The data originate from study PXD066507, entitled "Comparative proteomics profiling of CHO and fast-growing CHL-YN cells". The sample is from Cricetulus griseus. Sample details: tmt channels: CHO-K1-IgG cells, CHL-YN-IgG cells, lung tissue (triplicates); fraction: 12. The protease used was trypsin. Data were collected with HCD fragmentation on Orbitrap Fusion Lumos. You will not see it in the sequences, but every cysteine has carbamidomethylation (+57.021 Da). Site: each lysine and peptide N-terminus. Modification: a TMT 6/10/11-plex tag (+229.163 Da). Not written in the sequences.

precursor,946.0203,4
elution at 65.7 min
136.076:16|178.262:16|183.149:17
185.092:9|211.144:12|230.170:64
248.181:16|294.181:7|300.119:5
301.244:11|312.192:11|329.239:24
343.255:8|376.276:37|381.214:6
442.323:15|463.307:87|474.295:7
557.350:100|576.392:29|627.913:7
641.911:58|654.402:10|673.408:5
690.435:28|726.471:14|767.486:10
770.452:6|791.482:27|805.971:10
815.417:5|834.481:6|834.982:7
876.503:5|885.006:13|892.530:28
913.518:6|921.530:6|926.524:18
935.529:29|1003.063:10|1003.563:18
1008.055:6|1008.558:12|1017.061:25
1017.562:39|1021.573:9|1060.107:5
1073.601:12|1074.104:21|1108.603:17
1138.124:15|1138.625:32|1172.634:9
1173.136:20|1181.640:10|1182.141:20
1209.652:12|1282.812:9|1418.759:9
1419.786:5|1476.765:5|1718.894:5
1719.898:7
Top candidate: VIDPITGKPCAGTTYLESPLTSETTNLSK, probability 99%
Modifications: only the fixed ones
Chemical formula: C158[13C]12H281N36[15N]3O54S
Monoisotopic mass: 3780.0475 Da
Error: +1.2 ppm
Cleavages seen: 24 of 28
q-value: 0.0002
Species: Cricetulus griseus
Order taken from the database: T6-K8, P9-C10, P19-L20
Labelled peaks: 136.076 Y immonium | 183.149 internal PI-CO | 185.092 internal SP | 211.144 internal PI | 230.170 cleaved tag | 294.181 internal PIT-H2O | 301.244 a1+ | 312.192 internal PIT | 329.239 b1+ | 376.276 y1+ | 442.323 b2+ | 463.307 y2+ | 557.350 b3+ | 576.392 y3+ | 641.911 b8++ | 654.402 b4+ | 673.408 y4-NH3+ | 690.435 y4+ | 726.471 internal PITGK | 767.486 b5+ | 770.452 b10++ | 791.482 y5+ | 805.971 b11++ | 834.481 b12++ | 834.982 b12++ isotope | 885.006 b13++ | 892.530 y6+ | 926.524 b14-H2O++ | 935.529 b14++ | 1003.563 y7-H2O+ | 1008.055 b15-H2O++ | 1008.558 b15-H2O++ isotope | 1017.061 b15++ | 1017.562 b15++ isotope | 1021.573 y7+ | 1073.601 b16++ | 1074.104 b16++ isotope | 1108.603 y8+ | 1138.124 b17++ | 1138.625 b17++ isotope | 1172.634 b18-H2O++ | 1173.136 b18-NH3++ | 1181.640 b18++ | 1182.141 b18++ isotope | 1209.652 y9+ | 1282.812 b8+ | 1419.786 y11+